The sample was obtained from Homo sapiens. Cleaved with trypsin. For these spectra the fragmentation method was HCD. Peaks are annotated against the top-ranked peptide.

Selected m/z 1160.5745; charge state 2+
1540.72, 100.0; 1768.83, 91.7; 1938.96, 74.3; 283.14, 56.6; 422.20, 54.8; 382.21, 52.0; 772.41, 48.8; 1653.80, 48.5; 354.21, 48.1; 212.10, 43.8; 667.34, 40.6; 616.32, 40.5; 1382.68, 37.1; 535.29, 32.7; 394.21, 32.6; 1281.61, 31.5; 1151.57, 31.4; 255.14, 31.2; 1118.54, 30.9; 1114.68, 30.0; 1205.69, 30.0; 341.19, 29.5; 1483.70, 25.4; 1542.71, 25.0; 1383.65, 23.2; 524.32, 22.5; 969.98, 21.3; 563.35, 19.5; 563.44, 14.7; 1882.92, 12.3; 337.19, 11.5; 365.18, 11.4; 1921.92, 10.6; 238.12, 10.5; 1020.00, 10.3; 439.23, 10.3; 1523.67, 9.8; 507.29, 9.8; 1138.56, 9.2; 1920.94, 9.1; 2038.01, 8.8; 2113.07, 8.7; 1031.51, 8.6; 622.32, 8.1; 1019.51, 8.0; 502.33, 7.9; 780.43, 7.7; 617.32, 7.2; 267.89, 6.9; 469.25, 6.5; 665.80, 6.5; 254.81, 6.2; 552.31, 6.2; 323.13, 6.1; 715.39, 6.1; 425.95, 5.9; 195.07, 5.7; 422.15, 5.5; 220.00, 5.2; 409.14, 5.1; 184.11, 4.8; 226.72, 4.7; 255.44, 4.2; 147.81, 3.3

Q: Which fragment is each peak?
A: 341.19 y3 +HGK, 469.25 y4 +Q, 616.32 y5 +F, 715.39 y6 +V, 772.41 y7 +G, 1031.51 y9 +C(cam)V, 1118.54 y10 +S, 1281.61 y11 +Y, 1483.70 y13 +TT, 1540.72 y14 +G, 1653.80 y15 +L, 1768.83 y16 +D, 1938.96 y18 +GI, 969.98 y18^2, 382.21 b4, 439.23 b5 +G, 552.31 b6 +I, 667.34 b7 +D, 780.43 b8 +L, 1523.67 y14-NH3, 1920.94 y18-H2O, 1921.92 y18-NH3, 354.21 a4, 524.32 a6, 1151.57 precursor-H2O^2

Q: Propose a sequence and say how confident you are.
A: (carb)-GPAIGIDLGTTYSC(cam)VGVFQHGK
Estimated probability: 0.99
Competing matches: nothing close

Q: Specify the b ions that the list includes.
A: b4, b5, b6, b7 and b8.

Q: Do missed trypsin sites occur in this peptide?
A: Missed cleavages: none.

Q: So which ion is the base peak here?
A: It is y14 at m/z 1540.72: the last 14 residues (GTTYSCVGVFQHGK), charge 1+.